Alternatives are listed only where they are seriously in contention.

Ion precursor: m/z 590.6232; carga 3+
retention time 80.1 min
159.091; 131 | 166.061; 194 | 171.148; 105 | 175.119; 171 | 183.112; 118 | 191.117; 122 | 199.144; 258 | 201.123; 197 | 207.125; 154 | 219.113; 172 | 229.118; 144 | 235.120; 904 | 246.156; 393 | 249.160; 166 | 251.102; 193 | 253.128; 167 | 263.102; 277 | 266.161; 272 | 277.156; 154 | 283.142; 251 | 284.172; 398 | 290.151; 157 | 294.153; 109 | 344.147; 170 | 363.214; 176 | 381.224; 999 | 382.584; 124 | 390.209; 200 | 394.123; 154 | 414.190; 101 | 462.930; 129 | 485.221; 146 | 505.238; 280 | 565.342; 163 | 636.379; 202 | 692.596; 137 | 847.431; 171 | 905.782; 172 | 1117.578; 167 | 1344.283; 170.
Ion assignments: y3 at 381.22; y2 at 284.17; y2-H2O at 266.16; y6 at 636.38; a2 at 201.12; y3-H2O at 363.21; b3 at 344.15; y5 at 565.34; AFA internal at 290.15; DDY internal at 394.12; b2 at 229.12; y3++ at 191.12
Possible peptides:
1) IDDYFDFAFAALPHK 90%
Formula: C86H116N18O23
Theoretical neutral mass: 1768.8461 Da
Precursor mass error: +1.0 ppm
Share of listed intensity explained: 36%
Bonds covered: 6 of 14
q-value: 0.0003

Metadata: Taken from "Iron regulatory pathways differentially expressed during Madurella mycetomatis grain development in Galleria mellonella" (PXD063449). Species: Madurella mycetomatis. Recorded for this sample: strain: MM55; material: mycelia; treatment: iron limitation; time: 7 days; medium: iron-deplete yeast nitrogen base with glucose and glutamine, pH 6.5; extract: SDS lysate, FASP tryptic digest. The enzyme used for digestion was trypsin. Instrument used: Q Exactive. Fragmentation used: HCD.